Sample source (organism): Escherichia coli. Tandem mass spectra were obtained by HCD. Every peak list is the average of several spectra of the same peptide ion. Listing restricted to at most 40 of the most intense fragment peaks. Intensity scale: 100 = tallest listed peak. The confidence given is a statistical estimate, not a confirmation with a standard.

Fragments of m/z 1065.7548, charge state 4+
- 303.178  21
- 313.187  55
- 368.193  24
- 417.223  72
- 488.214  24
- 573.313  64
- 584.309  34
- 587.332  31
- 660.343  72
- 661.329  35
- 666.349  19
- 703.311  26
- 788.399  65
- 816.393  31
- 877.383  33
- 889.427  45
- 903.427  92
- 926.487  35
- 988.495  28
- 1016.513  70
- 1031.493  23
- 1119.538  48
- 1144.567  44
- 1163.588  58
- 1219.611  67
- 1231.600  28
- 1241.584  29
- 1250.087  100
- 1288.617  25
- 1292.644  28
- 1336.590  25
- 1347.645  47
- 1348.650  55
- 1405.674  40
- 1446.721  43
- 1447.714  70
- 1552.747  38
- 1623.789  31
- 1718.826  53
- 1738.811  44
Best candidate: NASLGEMITNLSGMGVSVPN(+0.98)GFATTADAFNQFLDQSGVNQR 90%
PTMs: deamidation on N20; Molecular formula: C181H283N51O64S2; Matched intensity: 58%; Bonds covered: 19 of 40; Organism: Escherichia coli
Assigned peaks: y2+ (303.178), b4-H2O+ (368.193), y3+ (417.223), int(PN(+0.98)GFA) (488.214), y5+ (573.313), y6+ (660.343), b7+ (703.311), y7+ (788.399), b8+ (816.393), y8+ (903.427), y9+ (1016.513), b10+ (1031.493), b11+ (1144.567), y10+ (1163.588), b12+ (1231.600), y23-NH3++ (1241.584), y23++ (1250.087), b13+ (1288.617), y12+ (1405.674), y13+ (1552.747), y14+ (1623.789), y15+ (1738.811)